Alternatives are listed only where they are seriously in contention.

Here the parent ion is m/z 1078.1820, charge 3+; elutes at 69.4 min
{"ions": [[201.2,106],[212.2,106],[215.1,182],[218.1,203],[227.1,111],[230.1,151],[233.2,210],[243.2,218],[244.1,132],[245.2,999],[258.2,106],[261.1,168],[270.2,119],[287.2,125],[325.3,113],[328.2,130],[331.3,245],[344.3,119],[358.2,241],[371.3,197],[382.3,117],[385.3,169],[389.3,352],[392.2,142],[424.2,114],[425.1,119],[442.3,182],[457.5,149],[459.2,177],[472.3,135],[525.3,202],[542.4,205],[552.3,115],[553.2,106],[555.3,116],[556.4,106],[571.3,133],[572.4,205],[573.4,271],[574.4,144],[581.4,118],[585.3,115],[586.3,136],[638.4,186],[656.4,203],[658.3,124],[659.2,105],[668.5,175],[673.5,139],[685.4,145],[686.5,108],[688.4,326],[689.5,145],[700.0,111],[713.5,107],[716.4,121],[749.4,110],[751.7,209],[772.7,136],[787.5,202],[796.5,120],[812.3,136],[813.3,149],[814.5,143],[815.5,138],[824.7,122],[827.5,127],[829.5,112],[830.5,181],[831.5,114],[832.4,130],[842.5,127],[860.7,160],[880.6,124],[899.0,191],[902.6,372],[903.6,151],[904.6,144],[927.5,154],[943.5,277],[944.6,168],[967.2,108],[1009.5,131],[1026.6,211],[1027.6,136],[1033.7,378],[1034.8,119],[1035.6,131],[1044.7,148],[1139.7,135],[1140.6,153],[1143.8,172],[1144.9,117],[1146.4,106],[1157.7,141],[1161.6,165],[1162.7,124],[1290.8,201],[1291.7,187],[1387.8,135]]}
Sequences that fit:
* M(ox)LQGPDGDITITNDGATILEQMDVDNQIAK | very strong
Modified residues: oxidation on M1
Chemical formula: C134H222N36O52S2
Precursor error: -1.0 ppm
Intensity explained: 35%
Bonds covered: 14 of 29
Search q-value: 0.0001
Source protein: T-complex protein 1 subunit epsilon (CCT5, O04450)
Precursor neutral mass: 3231.524 Da
Residues the ladder does not order: M1-Q3, G4-D6, G7-D8, T10-I11, T12-L19, I28-K30
Identified fragments: {"y9": 1033.7, "y8": 902.6, "b3": 389.3, "y6": 688.4, "b9": 943.5, "y5": 573.4, "y3": 331.3, "b2-H2O": 243.2, "b10-H2O": 1026.6, "a2": 233.2, "b5-H2O": 525.3, "y7": 787.5, "y11": 1290.8, "b3-H2O": 371.3, "y11 13C": 1291.7, "y4-NH3": 442.3, "b8": 830.5, "b9 13C": 944.6, "y10": 1161.6, "b11-NH3": 1140.6, "y8 13C": 903.6, "y6 13C": 689.5, "b11": 1157.7, "b10-H2O 13C": 1027.6, "b26++": 1387.8, "b6": 658.3, "y10 13C": 1162.7, "y9 13C": 1034.8, "b8 13C": 831.5}

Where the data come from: Organism: Arabidopsis thaliana. Conditions of this sample: genotype: DCS4 overexpression (Flag tag); treatment: immunoprecipitation bait DCS4 (Flag tag). The proteins had been digested by trypsin. Setup: Orbitrap Fusion, HCD. Expect fragment mass errors of up to 0.5 m/z.